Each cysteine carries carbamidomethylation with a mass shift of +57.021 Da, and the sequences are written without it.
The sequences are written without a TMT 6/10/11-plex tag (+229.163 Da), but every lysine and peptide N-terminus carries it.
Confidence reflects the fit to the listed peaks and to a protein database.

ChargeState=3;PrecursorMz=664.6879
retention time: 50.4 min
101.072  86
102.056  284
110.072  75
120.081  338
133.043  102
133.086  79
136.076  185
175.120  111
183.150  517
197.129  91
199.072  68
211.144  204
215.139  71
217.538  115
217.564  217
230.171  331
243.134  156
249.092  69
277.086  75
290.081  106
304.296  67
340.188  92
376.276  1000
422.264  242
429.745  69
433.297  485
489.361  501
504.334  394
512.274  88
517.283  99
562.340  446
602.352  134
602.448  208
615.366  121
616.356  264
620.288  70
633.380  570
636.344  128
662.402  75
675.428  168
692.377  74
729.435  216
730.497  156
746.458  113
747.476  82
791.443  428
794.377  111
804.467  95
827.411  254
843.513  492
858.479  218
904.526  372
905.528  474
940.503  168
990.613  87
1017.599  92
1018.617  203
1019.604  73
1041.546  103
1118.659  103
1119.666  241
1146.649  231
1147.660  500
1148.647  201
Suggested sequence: AYFSELTM[Oxidation]ELEGK [confident, 99%]
Modified residues: oxidation on M8 | Matched intensity: 28% | Bond coverage: 8 of 12 | Taxon: Rattus norvegicus | Neutral mass: 1991.042 Da
Peak labels:
| m/z | ion |
|---|---|
| 376.276 | y1 |
| 433.297 | y2 |
| 562.340 | y3 |
| 675.428 | y4 |
| 804.467 | y5 |
| 827.411 | b5 |
| 940.503 | b6 |
| 1041.546 | b7 |
| 102.056 | immonium E |
| 120.081 | immonium F |
| 136.076 | immonium Y |
| 230.171 | cleaved tag |
Likely interfering peptide: EVSALECEIQLLK (3+, m/z 664.05): y2 489.361, y3 602.448, b4 616.356, b5 729.435, b6 858.479

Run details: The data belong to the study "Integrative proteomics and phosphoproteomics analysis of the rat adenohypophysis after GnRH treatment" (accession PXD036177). Sample origin: Rattus norvegicus. The sample: material: adenohypophysis; multiplexed conditions: negative control and GnRH (gonadorelin) treated. Digestion protease: trypsin. Spectra from Q Exactive HF, fragmentation method HCD.